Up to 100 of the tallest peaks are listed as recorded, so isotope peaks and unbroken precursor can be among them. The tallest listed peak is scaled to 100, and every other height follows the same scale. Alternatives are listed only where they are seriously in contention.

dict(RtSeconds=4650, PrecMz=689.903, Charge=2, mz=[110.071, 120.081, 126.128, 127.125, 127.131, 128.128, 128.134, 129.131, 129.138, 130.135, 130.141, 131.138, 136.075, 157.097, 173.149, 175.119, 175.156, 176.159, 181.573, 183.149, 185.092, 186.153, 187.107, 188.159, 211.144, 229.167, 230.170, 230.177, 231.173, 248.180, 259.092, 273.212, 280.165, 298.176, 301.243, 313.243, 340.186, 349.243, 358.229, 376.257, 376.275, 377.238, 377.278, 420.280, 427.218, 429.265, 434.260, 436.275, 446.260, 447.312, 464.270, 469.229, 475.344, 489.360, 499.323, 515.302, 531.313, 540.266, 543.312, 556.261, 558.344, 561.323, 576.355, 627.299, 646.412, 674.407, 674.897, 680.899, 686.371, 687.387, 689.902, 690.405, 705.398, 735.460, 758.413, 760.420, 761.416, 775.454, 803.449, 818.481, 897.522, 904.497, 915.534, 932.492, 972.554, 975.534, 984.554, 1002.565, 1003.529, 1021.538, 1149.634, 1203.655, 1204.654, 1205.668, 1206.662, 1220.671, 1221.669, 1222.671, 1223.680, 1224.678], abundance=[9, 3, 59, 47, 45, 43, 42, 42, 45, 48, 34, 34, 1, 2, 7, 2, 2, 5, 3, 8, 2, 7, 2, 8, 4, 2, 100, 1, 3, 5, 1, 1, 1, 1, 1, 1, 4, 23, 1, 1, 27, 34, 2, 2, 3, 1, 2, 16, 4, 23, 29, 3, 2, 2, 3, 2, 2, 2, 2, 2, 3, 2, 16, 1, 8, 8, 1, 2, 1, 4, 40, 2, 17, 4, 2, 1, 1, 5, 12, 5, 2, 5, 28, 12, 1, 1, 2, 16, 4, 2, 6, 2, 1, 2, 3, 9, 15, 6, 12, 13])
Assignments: y1 +K[TMT6plex] = 376.275; y2 +A = 447.312; y3 +E = 576.355; y4 +E = 705.398; y5 +I = 818.481; y6 +P = 915.534; y7 +S = 1002.565; b1 +[TMT6plex]-F = 377.238; b2 +S = 464.270; b3 +P = 561.323; b4 +I = 674.407; b5 +E = 803.449; b6 +E = 932.492; b7 +A = 1003.529; y3-H2O = 558.344; y4-H2O = 687.387; y6-H2O = 897.522; y7-H2O = 984.554; b2-H2O = 446.260; b3-H2O = 543.312; a1 = 349.243; a2 = 436.275; a4 = 646.412; a5 = 775.454; a6 = 904.497; a7 = 975.534; p-H2O^2+ = 680.899; p^2+ = 689.902; internal SP-CO = 157.097; internal PI-CO = 183.149; internal SP = 185.092; internal PI = 211.144; internal EE = 259.092; internal SPI-H2O = 280.165; internal SPI = 298.176; internal PIE = 340.186; internal SPIE = 427.218; internal PIEE = 469.229; internal PIEEA = 540.266; imm(F) = 120.081; whole tag = 230.170; reporter = 126.128; reporter = 127.125; reporter = 127.131; reporter = 128.128; reporter = 128.134; reporter = 129.131; reporter = 129.138; reporter = 130.135; reporter = 130.141; reporter = 131.138; whole tag isotope = 231.173; y1 isotope = 377.278; p^2+ isotope = 690.405
Best candidate: [TMT6plex]-FSPIEEAK[TMT6plex] - 0.99
Explained intensity: 85%
Source protein: Protein bassoon (Bsn, O88737)
Neutral mass: 1377.791 Da

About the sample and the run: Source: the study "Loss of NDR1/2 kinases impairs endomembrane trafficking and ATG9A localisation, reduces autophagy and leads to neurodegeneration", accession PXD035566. The sample under study is from Mus musculus. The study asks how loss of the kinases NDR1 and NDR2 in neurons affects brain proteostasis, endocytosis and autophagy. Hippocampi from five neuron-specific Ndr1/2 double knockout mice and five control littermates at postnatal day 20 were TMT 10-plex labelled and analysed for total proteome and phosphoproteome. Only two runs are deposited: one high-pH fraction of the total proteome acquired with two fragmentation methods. Sample conditions: strain: C57BL/6J background; material: hippocampus; time: postnatal day 20; extract: total proteome (phospho-enrichment flow-through), high-pH reversed-phase fraction; tmt mix: 5 control and 5 Ndr1/2 double knockout hippocampi; fraction: high-pH fraction 4. Proteins were subjected to digestion with trypsin. Instrument used: Orbitrap Eclipse. Fragmentation used: HCD.